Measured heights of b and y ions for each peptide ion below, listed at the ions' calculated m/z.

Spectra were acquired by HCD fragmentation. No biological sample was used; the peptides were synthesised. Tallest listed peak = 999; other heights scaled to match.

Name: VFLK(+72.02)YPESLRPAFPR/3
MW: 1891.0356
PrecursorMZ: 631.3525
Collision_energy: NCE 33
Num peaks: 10
175.119 167 y1
247.144 313 b2
272.172 29 y2
472.277 135 y8++
585.325 631 y10++
587.330 101 y5
666.857 999 y11++
766.915 809 y12++
823.457 820 y13++
896.991 128 y14++

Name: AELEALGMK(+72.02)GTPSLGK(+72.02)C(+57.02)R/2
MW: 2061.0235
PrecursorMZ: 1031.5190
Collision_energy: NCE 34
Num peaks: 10
175.119 512 y1
201.087 697 b2
314.171 999 b3
443.214 276 b4
514.251 401 b5
592.287 76 y4
684.356 189 b7
815.397 72 b8
1047.525 295 y9
1435.703 505 y12

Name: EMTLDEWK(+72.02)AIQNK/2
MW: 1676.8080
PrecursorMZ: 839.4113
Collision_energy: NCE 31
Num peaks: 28
147.113 236 y1
261.090 487 b2
261.156 753 y2
362.138 327 b3
389.214 640 y3
475.222 16 b4
480.269 35 y7++
502.298 536 y4
544.790 2 y8++
553.247 12 b8++
573.336 999 y5
588.766 1 b9++
590.249 68 b5
709.370 7 y11++
719.292 32 b6
766.359 2 b12++
773.452 573 y6
905.371 29 b7
959.531 435 y7
1088.573 323 y8
1105.487 43 b8
1176.524 41 b9
1203.600 575 y9
1289.608 3 b10
1316.684 126 y10
1417.667 5 b11
1417.732 146 y11
1531.710 2 b12

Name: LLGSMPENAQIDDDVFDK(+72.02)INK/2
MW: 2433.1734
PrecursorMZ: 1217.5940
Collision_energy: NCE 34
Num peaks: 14
147.113 320 y1
227.175 692 b2
261.156 999 y2
284.197 324 b3
371.229 313 b4
574.356 443 y4
689.383 391 y5
836.451 382 y6
935.520 382 y7
966.963 267 y16++
1050.547 310 y8
1280.600 766 y10
1393.685 585 y11
1932.919 555 y16

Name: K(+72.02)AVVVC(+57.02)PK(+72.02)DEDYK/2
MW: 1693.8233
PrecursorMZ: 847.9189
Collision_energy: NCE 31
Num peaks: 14
147.113 87 y1
272.160 557 b2
310.176 89 y2
371.229 999 b3
425.203 33 y3
435.198 9 y6++
470.297 266 b4
554.246 126 y4
569.366 2 b5
669.273 87 y5
747.861 19 y12++
869.389 39 y6
966.441 422 y7
1324.609 3 y10

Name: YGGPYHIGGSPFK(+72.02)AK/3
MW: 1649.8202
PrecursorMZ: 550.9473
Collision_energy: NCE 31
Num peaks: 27
147.113 597 y1
218.150 402 y2
221.092 470 b2
278.114 84 b3
331.697 205 y5++
338.148 83 b6++
375.166 22 b4
418.266 174 y3
432.235 20 y8++
495.227 23 b10++
538.230 70 b5
557.306 399 y10++
565.334 158 y4
638.838 16 y11++
662.387 303 y5
675.289 70 b6
687.364 102 y12++
715.875 267 y13++
744.386 999 y14++
749.419 19 y6
788.373 19 b7
806.441 135 y7
845.394 9 b8
863.462 639 y8
976.546 358 y9
989.448 64 b10
1113.605 109 y10

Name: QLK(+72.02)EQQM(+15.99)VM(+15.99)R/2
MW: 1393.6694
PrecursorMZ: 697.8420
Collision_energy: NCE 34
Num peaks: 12
175.119 539 y1
242.150 416 b2
322.154 453 y2
421.223 442 y3
442.266 532 b3
568.258 477 y4
571.309 72 b4
577.271 249 y8++
696.317 505 y5
824.375 707 y6
953.418 999 y7
1153.534 495 y8

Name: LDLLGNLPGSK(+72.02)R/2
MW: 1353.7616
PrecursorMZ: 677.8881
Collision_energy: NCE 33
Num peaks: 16
175.119 117 y1
229.118 215 b2
342.202 275 b3
375.235 16 y2
455.286 13 b4
507.291 12 y9++
519.289 42 y4
616.341 999 y5
626.351 29 b6
729.425 131 y6
739.435 31 b7
843.468 148 y7
900.490 799 y8
1013.574 224 y9
1126.658 29 y10
1241.685 37 y11

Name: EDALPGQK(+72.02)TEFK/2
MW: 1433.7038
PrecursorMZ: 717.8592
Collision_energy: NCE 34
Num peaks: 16
147.113 66 y1
245.077 314 b2
294.181 72 y2
316.114 454 b3
423.224 17 y3
429.198 6 b4
455.237 4 y7++
503.764 310 y8++
524.271 55 y4
560.306 13 y9++
724.388 73 y5
852.446 32 y6
909.468 135 y7
1006.520 999 y8
1119.604 27 y9
1190.642 14 y10

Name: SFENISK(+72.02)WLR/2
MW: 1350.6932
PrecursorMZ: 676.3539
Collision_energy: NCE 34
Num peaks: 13
175.119 253 y1
235.108 359 b2
288.203 127 y2
364.150 102 b3
381.219 10 y5++
474.282 204 y3
478.193 64 b4
591.277 48 b5
674.398 185 y4
761.430 999 y5
874.515 283 y6
988.557 467 y7
1117.600 434 y8

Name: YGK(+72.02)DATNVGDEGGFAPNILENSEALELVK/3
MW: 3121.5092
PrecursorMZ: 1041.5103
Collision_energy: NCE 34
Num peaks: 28
147.113 329 y1
246.181 191 y2
359.265 304 y3
421.208 223 b3
488.308 370 y4
536.235 275 b4
601.392 168 y5
607.272 114 b5
672.429 327 y6
708.320 108 b6
784.930 291 y14++
801.472 201 y7
822.363 156 b7
826.365 55 b16++
888.504 257 y8
921.431 404 b8
1002.547 732 y9
1093.480 142 b10
1131.589 999 y10
1222.522 67 b11
1244.673 959 y11
1336.565 268 b13
1357.757 260 y12
1471.800 162 y13
1483.634 67 b14
1554.671 185 b15
1568.853 800 y14
1639.890 137 y15

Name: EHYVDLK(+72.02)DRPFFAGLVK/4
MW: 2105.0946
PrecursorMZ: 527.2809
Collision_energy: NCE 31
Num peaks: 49
147.113 555 y1
180.136 11 y3++
208.647 18 y4++
244.166 85 y5++
246.181 458 y2
265.124 3 b4++
267.109 634 b2
317.700 20 y6++
322.637 19 b5++
359.265 67 y3
379.179 17 b6++
410.203 18 b9+++
416.287 520 y4
430.172 543 b3
439.760 14 y8++
450.591 53 y11+++
479.237 10 b7++
487.324 419 y5
488.285 358 y12+++
517.811 205 y9++
526.628 2 y13+++
529.241 159 b4
536.751 2 b8++
564.279 2 b13+++
575.324 999 y10++
583.286 5 b14+++
614.801 93 b9++
634.392 124 y6
644.267 480 b5
659.691 4 y16+++
663.328 46 b10++
675.382 640 y11++
731.924 72 y12++
736.862 147 b11++
757.352 182 b6
781.461 24 y7
789.438 58 y13++
810.396 35 b12++
838.972 4 y14++
845.915 2 b13++
874.426 6 b14++
878.513 49 y8
930.968 2 b15++
957.468 2 b7
1034.615 1 y9
1072.495 2 b8
1228.596 3 b9
1472.717 1 b11
1577.869 1 y13

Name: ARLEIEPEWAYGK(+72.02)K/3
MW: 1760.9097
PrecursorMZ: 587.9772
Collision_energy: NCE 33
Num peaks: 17
147.113 277 y1
228.146 37 b2
284.160 48 y4++
347.229 237 y2
404.250 341 y3
470.272 334 b4
525.766 189 y8++
567.314 616 y4
583.356 304 b5
638.351 558 y5
712.399 999 b6
824.430 455 y6
938.494 693 b8
953.473 106 y7
1050.526 132 y8
1124.573 43 b9
1195.611 37 b10